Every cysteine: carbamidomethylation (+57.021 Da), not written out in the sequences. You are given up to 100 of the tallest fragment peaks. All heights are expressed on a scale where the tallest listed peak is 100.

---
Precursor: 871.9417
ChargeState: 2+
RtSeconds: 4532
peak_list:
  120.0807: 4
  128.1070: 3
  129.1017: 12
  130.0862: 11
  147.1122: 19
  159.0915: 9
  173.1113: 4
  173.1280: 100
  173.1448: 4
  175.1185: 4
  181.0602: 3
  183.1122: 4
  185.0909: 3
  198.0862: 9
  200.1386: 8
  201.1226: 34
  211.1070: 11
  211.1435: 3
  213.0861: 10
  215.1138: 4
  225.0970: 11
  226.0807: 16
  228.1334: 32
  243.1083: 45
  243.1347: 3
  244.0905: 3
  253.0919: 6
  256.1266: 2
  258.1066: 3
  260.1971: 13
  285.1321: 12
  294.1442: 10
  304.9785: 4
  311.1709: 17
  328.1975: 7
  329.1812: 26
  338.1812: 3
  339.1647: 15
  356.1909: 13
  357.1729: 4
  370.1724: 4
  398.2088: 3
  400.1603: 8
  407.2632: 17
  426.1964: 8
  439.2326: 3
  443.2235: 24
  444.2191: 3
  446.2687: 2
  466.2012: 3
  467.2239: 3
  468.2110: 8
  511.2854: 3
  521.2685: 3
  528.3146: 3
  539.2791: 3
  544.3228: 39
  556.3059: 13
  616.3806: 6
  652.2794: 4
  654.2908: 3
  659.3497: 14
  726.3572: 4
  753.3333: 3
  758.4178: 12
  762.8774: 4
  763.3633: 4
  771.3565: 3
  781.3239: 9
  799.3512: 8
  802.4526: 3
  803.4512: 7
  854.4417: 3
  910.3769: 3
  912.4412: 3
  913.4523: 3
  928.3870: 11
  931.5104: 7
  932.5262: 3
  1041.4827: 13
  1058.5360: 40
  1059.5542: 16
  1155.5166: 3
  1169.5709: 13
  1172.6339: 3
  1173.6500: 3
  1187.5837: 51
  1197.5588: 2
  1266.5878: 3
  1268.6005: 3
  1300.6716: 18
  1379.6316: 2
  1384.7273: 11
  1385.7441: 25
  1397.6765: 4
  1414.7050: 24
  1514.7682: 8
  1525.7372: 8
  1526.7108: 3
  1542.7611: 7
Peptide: TVQNIEWNVDHFLK
Reliability: secure, 99%
Modifications: none; Chemical formula: C80H119N21O23; Calculated monoisotopic mass: 1741.8788 Da; Precursor error: -5.7 ppm; Precursor neutral mass: 1741.869 Da
Assigned peaks: {"147.1122": "y1", "260.1971": "y2", "407.2632": "y3", "544.3228": "y4", "659.3497": "y5", "758.4178": "y6", "1058.5360": "y8", "1187.5837": "y9", "1300.6716": "y10", "1414.7050": "y11", "1542.7611": "y12", "201.1226": "b2", "329.1812": "b3", "443.2235": "b4", "556.3059": "b5", "129.1017": "y1-H2O", "130.0862": "y1-NH3", "854.4417": "y7-H2O", "1169.5709": "y9-H2O", "1397.6765": "y11-NH3", "1525.7372": "y12-NH3", "762.8774": "y12-H2O++", "183.1122": "b2-H2O", "311.1709": "b3-H2O", "426.1964": "b4-NH3", "539.2791": "b5-NH3", "173.1280": "a2", "528.3146": "a5", "200.1386": "int. VQ-CO", "215.1138": "int. QN-CO", "225.0970": "int. DH-CO", "228.1334": "int. VQ", "243.1083": "int. QN", "243.1347": "int. IE", "253.0919": "int. DH", "285.1321": "int. HF", "339.1647": "int. NIE-H2O", "356.1909": "int. QNI", "357.1729": "int. NIE", "400.1603": "int. DHF", "466.2012": "int. NVDH", "120.0807": "imm. F", "159.0915": "imm. W"}

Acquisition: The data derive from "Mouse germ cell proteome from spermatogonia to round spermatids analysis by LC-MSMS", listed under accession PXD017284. The sample was obtained from Mus musculus. Experimental condition: material: male germ cells; fraction: fraction 3. Digest: trypsin. The spectra come from Q Exactive HF, and fragmentation was by HCD.